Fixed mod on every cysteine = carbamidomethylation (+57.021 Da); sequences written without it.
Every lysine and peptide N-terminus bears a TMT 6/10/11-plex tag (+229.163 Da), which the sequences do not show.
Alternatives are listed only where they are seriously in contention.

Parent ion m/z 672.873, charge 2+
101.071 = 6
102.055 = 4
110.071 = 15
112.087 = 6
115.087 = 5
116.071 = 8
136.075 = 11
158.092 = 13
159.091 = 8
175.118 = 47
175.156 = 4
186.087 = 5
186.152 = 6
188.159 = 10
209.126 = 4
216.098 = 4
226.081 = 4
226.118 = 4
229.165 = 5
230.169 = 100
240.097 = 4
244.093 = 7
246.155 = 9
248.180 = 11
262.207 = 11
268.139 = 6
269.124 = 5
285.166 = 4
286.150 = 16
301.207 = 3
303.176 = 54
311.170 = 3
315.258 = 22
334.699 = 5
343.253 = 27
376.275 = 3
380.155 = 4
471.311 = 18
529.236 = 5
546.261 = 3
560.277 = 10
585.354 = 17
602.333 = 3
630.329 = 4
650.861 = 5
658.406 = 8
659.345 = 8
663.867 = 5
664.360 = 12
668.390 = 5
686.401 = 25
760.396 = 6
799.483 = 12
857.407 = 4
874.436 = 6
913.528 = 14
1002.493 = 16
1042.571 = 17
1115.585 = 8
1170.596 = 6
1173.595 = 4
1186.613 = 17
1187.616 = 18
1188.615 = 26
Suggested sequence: LQNTLNEQR
Reliability: 99%
Calculated mass: 1343.7360 Da
Cleavages seen: 8 of 8
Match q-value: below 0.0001
Source protein: Nuclear mitotic apparatus protein 1 (Numa1, E9Q7G0)
Neutral mass: 1343.731 Da
Residues the ladder does not order: none
Annotated peaks: 230.169: tag ion, 303.176: y2, 175.118: y1, 343.253: b1, 686.401: b4, 315.258: a1, 471.311: b2, 1042.571: b7, 585.354: b3, 286.150: y2-NH3, 1002.493: y8, 913.528: b6, 158.092: y1-NH3, 799.483: b5, 664.360: prec-NH3(2+), 659.345: y5, 658.406: a4, 244.093: internal NE, 874.436: y7, 101.071: imm(Q), 112.087: imm(R-NH3), 760.396: y6, 668.390: b4-H2O, 663.867: prec-H2O(2+), 529.236: y4-NH3, 216.098: internal NT, 285.166: y2-H2O, 226.081: internal NE-H2O, 102.055: imm(E), 857.407: y7-NH3, 546.261: y4

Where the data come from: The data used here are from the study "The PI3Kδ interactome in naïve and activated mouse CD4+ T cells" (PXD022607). The sample analysed here came from Mus musculus. Experimental condition: material: CD4+ T cell blasts; extract: streptavidin affinity purification; mixed: p110δ-AviTag vs control pull-down, unstimulated vs TCR-stimulated. Enzymatic digestion was performed using trypsin. Spectra from Q Exactive Plus, fragmentation method HCD.